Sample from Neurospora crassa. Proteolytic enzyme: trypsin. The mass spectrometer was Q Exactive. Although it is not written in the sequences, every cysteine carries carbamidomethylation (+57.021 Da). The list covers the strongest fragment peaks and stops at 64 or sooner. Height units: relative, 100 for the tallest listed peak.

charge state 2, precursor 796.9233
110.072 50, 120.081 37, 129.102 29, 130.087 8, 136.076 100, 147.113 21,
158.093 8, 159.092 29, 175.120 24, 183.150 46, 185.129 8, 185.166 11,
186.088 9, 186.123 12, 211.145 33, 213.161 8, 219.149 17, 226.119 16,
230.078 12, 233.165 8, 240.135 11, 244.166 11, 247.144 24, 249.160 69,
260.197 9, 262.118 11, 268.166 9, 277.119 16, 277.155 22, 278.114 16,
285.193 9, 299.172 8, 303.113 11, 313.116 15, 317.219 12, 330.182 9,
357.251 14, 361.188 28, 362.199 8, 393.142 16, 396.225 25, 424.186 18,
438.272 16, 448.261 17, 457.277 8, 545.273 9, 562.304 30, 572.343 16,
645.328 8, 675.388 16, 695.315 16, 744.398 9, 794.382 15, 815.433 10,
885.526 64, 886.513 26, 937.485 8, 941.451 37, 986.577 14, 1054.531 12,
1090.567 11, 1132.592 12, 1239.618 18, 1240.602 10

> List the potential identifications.
IYNDTTPLINMGIK (confidence 99%)

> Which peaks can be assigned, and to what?
y1-H2O 129.10
y1-NH3 130.09
Y immonium 136.08
y1 147.11
a2 249.16
y2 260.20
b2 277.16
NMG internal 303.11
y3 317.22
YND internal 393.14
PLIN internal 438.27
y4 448.26
y5-NH3 545.27
y5 562.30
y6 675.39
y8 885.53
y9 986.58

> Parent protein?
Methyltransferase (NCU05301, Q7S8Z9), residues 819 to 832.

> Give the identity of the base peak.
m/z 136.076 is Y immonium: the immonium ion of tyrosine.

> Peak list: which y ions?
y1, y2, y3, y4, y5, y6, y8 and y9.